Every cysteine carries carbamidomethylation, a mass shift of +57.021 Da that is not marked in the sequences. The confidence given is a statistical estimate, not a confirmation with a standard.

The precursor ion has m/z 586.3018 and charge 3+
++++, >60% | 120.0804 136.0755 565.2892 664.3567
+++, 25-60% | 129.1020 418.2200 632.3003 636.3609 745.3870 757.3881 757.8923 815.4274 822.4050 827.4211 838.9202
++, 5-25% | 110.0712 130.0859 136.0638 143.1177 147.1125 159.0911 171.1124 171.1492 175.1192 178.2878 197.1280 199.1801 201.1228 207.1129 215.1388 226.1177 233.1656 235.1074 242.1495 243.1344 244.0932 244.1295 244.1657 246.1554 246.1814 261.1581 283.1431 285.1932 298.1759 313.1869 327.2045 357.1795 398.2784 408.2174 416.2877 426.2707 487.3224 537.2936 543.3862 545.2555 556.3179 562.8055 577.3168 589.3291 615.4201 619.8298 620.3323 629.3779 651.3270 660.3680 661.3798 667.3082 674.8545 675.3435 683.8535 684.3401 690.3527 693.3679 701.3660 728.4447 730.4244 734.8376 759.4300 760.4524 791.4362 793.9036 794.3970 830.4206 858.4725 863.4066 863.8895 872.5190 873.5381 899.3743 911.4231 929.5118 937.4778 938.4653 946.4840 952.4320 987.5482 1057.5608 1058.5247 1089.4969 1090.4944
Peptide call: LGGEVVLHGDSFDVANK, confident
Modifications: none; Formula: C77H121N21O26; Theoretical neutral mass: 1755.8792 Da; Mass error: +2.5 ppm; Share of listed intensity explained: 24%; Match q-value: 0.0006; Order taken from the database: G3-E4, V6-L7, G9-S11, F12-A15
Assignments: 120.0804: Imm-F, 822.4050: y16++, 129.1020: y1-H2O+, 537.2936: b6-H2O+, 147.1125: y1+, 171.1124: b2+, 675.3435: y6-H2O+, 130.0859: y1-NH3+, 952.4320: y9+, 110.0712: Imm-H, 1090.4944: y10+ isotope, 1089.4969: y10+, 545.2555: y10++, 143.1177: a2+, 261.1581: y2+, 651.3270: y12++, 244.0932: GGE internal, 793.9036: y15++, 357.1795: b4+, 244.1295: y2-NH3+, 693.3679: y6+

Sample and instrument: The sample was digested using trypsin. Spectra were recorded on LTQ Orbitrap using HCD fragmentation.